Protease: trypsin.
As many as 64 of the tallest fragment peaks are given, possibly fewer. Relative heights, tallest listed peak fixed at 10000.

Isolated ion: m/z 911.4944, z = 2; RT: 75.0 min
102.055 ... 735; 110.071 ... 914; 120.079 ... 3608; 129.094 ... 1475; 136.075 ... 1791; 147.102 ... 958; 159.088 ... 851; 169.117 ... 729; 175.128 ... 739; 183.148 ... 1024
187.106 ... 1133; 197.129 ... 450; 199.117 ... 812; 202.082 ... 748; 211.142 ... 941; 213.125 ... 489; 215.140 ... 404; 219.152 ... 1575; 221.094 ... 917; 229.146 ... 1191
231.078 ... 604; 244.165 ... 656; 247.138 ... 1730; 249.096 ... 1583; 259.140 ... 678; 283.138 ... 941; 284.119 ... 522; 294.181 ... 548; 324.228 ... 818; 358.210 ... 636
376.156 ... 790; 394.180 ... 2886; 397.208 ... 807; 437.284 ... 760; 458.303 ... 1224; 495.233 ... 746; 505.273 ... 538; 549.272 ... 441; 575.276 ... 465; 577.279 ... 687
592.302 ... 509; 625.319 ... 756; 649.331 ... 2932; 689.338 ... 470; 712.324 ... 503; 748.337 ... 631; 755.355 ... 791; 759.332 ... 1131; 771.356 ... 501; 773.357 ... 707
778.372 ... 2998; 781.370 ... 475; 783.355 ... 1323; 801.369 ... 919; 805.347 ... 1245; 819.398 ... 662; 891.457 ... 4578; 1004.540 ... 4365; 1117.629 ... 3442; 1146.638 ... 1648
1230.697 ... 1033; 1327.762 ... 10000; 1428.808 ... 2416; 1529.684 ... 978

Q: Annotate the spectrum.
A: {"y2": 244.165, "y4": 358.210, "y5": 505.273, "y7": 649.331, "y8": 778.372, "y9": 891.457, "y10": 1004.540, "y11": 1117.629, "y13": 1327.762, "y14": 1428.808, "b3": 394.180, "y6-NH3": 575.276, "a2": 219.152, "internal PIL": 324.228, "imm E": 102.055, "imm F": 120.079}

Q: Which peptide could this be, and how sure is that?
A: FVM(ox)TPILILEGSFGGPK
Match confidence: near certain, 99%
Alternative assignments: none in contention

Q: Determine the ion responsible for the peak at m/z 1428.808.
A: The signal at m/z 1428.808 is annotated y14: the last 14 residues (TPILILEGSFGGPK), charge 1+.

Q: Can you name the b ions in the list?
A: b3.

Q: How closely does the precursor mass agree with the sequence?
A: Calc. m/z 911.4946, error -0.2 ppm.